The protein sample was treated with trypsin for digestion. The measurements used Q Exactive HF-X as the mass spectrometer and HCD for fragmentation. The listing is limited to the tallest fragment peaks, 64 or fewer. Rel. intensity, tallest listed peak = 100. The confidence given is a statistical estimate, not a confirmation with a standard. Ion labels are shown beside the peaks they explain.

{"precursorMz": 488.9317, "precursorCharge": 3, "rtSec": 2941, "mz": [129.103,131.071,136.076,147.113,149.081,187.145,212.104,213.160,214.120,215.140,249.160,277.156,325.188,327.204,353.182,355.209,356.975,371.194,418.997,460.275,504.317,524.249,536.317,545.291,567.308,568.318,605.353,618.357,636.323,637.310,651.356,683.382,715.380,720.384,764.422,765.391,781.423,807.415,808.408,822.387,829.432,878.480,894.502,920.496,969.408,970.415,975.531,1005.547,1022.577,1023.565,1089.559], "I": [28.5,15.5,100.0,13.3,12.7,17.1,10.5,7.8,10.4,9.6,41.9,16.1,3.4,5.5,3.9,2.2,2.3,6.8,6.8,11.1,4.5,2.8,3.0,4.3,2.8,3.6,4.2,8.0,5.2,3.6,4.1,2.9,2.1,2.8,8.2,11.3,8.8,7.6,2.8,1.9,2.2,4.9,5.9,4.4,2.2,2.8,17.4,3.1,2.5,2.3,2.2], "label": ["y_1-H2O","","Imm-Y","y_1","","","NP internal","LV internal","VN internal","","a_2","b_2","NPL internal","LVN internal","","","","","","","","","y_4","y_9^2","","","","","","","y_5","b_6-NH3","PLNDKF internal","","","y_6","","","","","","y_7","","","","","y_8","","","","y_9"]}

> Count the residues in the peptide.
It contains 12 residues.

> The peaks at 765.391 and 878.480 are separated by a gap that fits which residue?
The spacing of 113.089 matches leucine or isoleucine (L/I), whose residue mass is 113.084.

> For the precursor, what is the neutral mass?
1463.773 Da, calculated as (m/z − 1.00728) × 3.

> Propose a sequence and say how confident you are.
1) YLVNPLNDKFNK: very strong

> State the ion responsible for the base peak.
The peak at m/z 136.076 is Imm-Y: the immonium ion of tyrosine.